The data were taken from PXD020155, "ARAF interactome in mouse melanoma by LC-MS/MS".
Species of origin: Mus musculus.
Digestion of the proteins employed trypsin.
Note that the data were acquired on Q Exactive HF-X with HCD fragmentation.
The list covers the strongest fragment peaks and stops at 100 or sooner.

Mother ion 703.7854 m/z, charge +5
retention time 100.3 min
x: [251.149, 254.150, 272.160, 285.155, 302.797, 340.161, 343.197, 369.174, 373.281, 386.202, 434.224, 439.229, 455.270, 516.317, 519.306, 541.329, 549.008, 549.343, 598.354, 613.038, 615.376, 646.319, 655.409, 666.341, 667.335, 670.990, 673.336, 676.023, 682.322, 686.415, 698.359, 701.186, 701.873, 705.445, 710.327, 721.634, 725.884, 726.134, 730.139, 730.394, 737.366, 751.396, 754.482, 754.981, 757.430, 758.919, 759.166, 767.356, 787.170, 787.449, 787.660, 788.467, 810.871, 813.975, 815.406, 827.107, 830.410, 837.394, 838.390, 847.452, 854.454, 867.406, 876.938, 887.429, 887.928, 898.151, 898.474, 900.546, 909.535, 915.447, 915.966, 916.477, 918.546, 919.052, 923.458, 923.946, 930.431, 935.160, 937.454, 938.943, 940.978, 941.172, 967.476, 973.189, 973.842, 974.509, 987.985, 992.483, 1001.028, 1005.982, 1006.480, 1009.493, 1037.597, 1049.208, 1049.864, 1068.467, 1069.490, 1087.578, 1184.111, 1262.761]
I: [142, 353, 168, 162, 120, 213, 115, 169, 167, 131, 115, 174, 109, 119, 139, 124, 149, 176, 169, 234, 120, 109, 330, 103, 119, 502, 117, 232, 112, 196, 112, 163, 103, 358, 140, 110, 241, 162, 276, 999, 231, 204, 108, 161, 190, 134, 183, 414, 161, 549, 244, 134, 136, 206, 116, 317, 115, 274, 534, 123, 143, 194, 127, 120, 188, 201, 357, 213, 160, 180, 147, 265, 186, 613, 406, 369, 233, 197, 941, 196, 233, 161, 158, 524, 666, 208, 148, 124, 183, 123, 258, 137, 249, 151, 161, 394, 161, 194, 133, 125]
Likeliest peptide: VNASLLPQNVLDLHGLHVDEAIEHLTAVLQQK
Confidence: fairly high
Monoisotopic mass: 3513.8944 Da
Backbone bonds with an ion: 13 of 31
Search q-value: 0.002
Protein: NEDD4-binding protein 2-like 2 (N4bp2, F8VQG7)
Location: 1589-1620
Observed mass: 3513.891 Da
Order taken from the database: V1-A3, S4-L6, P7-Q8, N9-V10, L11-H14, G15-L16, V18-E23, L29-K32
Interpreted peaks:
787.449	y7
973.189	y26^3
827.107	y22^3
1037.597	y9
900.546	y8
898.151	y24^3
686.415	y6
1001.028	y18^2
598.354	b6
285.155	b3
915.966	y16^2
519.306	y9^2
386.202	y3-NH3
847.452	y15^2
615.376	y5
516.317	y4